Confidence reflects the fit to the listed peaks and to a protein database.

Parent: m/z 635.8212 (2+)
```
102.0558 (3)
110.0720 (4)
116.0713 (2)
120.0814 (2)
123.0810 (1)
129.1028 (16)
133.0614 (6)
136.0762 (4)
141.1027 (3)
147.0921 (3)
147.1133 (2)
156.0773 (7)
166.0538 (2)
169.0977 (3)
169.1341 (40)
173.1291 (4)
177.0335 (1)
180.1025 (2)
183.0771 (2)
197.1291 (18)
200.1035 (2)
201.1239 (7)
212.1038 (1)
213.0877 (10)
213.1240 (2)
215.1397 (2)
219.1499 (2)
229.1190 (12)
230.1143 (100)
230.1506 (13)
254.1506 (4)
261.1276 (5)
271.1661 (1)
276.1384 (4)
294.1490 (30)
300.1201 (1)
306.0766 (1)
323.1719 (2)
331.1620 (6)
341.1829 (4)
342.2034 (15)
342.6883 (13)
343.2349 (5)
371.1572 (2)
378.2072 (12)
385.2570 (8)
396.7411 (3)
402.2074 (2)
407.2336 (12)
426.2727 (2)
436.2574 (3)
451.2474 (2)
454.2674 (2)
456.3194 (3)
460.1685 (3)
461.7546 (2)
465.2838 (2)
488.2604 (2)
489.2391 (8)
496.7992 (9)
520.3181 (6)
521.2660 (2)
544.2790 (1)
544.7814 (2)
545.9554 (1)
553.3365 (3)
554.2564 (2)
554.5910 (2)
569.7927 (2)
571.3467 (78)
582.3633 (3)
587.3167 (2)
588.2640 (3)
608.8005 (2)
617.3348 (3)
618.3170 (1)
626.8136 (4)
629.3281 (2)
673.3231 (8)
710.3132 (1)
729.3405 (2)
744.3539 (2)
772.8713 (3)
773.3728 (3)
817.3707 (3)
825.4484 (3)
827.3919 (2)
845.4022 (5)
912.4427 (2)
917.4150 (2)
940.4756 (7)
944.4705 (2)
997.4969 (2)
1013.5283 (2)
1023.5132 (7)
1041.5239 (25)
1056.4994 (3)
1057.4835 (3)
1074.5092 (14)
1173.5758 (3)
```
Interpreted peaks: 133.0614 (y1 +N); 230.1143 (y2 +P); 331.1620 (y3 +T); 817.3707 (y7); 1074.5092 (y10 +GSL); 1173.5758 (y11 +V); 197.1291 (b2 +PV); 254.1506 (b3 +G); 341.1829 (b4 +S); 454.2674 (b5 +L); 582.3633 (b6 +K); 825.4484 (b8 +NE); 940.4756 (b9 +D); 1041.5239 (b10 +T); 521.2660 (b10++); 569.7927 (b11++ +P); 212.1038 (y2-H2O); 213.0877 (y2-NH3); 912.4427 (y8-H2O); 1056.4994 (y10-H2O); 1057.4835 (y10-NH3); 323.1719 (b4-H2O); 436.2574 (b5-H2O); 1023.5132 (b10-H2O); 169.1341 (a2); 426.2727 (a5); 1013.5283 (a10); 626.8136 (parent-H2O++); 173.1291 (internal SL-CO); 201.1239 (internal SL); 460.1685 (internal NEDT); 102.0558 (imm E)
Matches:
* PVGSLKNEDTPN	99%
PTMs: none | Theoretical neutral mass: 1269.6201 Da | Precursor error: +6.1 ppm | Share of listed intensity explained: 44% | Cleavages seen: 10 of 11 | Species: Mus musculus

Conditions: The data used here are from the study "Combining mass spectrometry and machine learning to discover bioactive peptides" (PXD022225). The sample originates from Mus musculus. Peptidome map of seven metabolically active mouse tissues (liver, muscle, ileum, brain, pancreas, epididymal and subcutaneous fat) from four diabetes-research mouse groups: leptin receptor-deficient db/db versus db/+ on C57BL/KS, and C57BL/6J on low-fat versus high-fat diet, with 12 animals per group. The data were used to train a machine learning model that ranks candidate bioactive peptides, some of which were then tested for function. The sample: material: brain; strain: C57BL/KS; genotype: Lepr db/+; health: lean control; time: age 15 weeks. Enzyme field: none; sample not digested. Fragmented using HCD.